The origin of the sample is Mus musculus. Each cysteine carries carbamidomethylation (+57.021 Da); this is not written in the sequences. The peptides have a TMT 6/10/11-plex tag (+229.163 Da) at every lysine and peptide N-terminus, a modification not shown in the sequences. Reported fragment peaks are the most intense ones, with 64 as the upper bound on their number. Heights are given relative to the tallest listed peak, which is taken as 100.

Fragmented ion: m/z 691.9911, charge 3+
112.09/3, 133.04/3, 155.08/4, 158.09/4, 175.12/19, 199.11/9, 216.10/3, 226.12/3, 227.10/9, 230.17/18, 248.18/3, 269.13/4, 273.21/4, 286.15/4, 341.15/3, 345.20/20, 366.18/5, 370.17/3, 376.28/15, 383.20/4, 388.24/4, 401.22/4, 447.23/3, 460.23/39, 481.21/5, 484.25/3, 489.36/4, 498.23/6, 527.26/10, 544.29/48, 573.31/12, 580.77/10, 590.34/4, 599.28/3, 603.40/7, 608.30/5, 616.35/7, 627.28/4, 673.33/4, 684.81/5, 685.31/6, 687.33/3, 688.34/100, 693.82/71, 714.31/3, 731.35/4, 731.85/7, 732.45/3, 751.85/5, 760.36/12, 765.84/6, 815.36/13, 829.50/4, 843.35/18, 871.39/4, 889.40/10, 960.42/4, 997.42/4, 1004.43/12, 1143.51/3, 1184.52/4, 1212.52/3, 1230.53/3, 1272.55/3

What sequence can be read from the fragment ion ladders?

The precursor sits at m/z 691.9911 with charge 3+, so the neutral mass is 2072.951 Da.

y series from the C-terminal end, starting value H2O + H+ (19.018):
y1 175.12: +156.10 = R
y? 447.23: +272.11 = residues not identified by this step
y? 544.29: +97.06 = P
y? 673.33: +129.04 = E
y? 760.36: +87.03 = S
y? 889.40: +129.04 = E
y? 1004.43: +115.03 = perhaps D
Step from the last y ion to MH+: 1069.53 = residues not identified by this step

The b ladder begins at 1.007 (a proton) and is read from the N-terminus:
b1 345.20: +344.19 = D with the terminal +229.16
b2 460.23: +115.03 = D
b3 573.31: +113.08 = L/I
b4 688.34: +115.03 = D

From b 688.34, y 1004.43 and the neutral mass: 382.20 = residues not identified by this step

That gives DDLD<gap 382.20><gap 115.03>ESEP<gap 272.11>R; these steps do not settle the rest. L is written for L/I.

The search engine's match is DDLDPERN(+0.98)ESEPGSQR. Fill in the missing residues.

- PER: calculated 382.196, observed 382.20
- N(+0.98): calculated 115.027, observed 115.03
- GSQ: calculated 272.112, observed 272.11
Its calculated mass is 2072.945 Da, and the precursor gives 2072.951.

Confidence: secure
Ion assignments:
y1	175.12
y4	447.23
y5	544.29
y6	673.33
y7	760.36
y8	889.40
y9	1004.43
y10^2	580.77
y12^2	693.82
b1	345.20
b2	460.23
b3	573.31
b4	688.34
b11^2	765.84
y1-NH3	158.09
y2-NH3	286.15
y5-NH3	527.26
y8-H2O	871.39
y10-NH3	1143.51
y11-NH3	1272.55
y12-H2O^2	684.81
y12-NH3^2	685.31
int(PG)	155.08
int(PE-CO)	199.11
int(SQ)	216.10
int(PE)	227.10
int(PGSQ)	370.17
int(PER)	383.20
int(DPER)	498.23
int(PERN(+0.98)E)	627.28
int(PERN(+0.98)ES)	714.31
immonium R-NH3	112.09
cleaved tag	230.17